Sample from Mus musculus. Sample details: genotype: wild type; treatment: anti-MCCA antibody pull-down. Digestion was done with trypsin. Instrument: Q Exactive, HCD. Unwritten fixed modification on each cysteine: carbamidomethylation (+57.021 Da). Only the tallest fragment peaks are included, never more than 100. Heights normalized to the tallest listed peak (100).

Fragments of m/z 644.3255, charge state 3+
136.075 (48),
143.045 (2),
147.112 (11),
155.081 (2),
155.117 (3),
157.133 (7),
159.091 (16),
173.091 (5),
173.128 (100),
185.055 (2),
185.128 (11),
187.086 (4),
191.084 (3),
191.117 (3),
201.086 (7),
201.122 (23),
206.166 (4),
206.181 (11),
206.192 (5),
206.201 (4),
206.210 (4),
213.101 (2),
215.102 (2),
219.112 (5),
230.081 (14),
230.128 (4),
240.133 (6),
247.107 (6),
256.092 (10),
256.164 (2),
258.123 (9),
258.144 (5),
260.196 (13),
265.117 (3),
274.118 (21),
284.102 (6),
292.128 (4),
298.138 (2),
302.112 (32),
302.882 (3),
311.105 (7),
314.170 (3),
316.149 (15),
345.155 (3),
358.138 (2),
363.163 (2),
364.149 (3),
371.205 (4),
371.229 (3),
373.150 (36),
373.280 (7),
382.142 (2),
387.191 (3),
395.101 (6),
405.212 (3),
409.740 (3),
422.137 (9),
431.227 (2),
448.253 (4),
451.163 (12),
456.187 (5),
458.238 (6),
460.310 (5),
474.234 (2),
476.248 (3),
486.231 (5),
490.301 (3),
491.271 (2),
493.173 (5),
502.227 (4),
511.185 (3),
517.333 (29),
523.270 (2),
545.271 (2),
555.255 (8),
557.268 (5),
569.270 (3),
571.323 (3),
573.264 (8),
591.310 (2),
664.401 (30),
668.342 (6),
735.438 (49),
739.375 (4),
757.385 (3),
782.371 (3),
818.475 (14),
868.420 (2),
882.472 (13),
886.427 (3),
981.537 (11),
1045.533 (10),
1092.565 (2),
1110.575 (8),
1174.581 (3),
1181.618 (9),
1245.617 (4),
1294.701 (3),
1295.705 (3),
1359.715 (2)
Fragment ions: {"147.112": "y1", "260.196": "y2", "373.280": "y3", "460.310": "y4", "517.333": "y5", "664.401": "y6", "735.438": "y7", "882.472": "y8", "1045.533": "y9", "523.270": "y9(2+)", "1174.581": "y10", "1245.617": "y11", "201.122": "b2", "316.149": "b3", "502.227": "b4", "573.264": "b5", "757.385": "b7", "886.427": "b8", "818.475": "y8-64", "981.537": "y9-64", "491.271": "y9-64(2+)", "1110.575": "y10-64", "1181.618": "y11-64", "1294.701": "y12-64", "298.138": "b3-18", "555.255": "b5-18", "668.342": "b6-18", "739.375": "b7-18", "868.420": "b8-18", "173.128": "a2", "474.234": "a4", "545.271": "a5", "157.133": "internal AL-28", "173.091": "internal AE-28", "185.128": "internal AL", "191.117": "internal AF-28", "201.086": "internal AE", "215.102": "internal VD", "219.112": "internal AF", "230.128": "internal WA-28", "240.133": "internal GSL-18", "256.164": "internal ALA", "258.123": "internal WA", "258.144": "internal GSL", "274.118": "internal DW-28", "292.128": "internal FGS", "302.112": "internal DW", "311.105": "internal YM[+15.9949]", "314.170": "internal LAE", "363.163": "internal AFGS", "364.149": "internal AEY", "371.205": "internal WAL", "371.229": "internal GSLL", "373.150": "internal DWA", "382.142": "internal YM[+15.9949]A", "405.212": "internal FGSL", "486.231": "internal DWAL", "511.185": "internal AEYM[+15.9949]", "136.075": "immonium Y", "159.091": "immonium W", "1295.705": "y12-64 M+1"}
Best match: TVDWALAEYM[+15.9949]AFGSLLK
Conf.: 99%
Modifications: oxidation on M10
Chemical formula: C90H135N19O26S
Calculated mass: 1929.9546 Da
Cleavages seen: 15 of 16
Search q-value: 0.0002
Precursor neutral mass: 1929.955 Da
Stretches of unproven order: T1-V2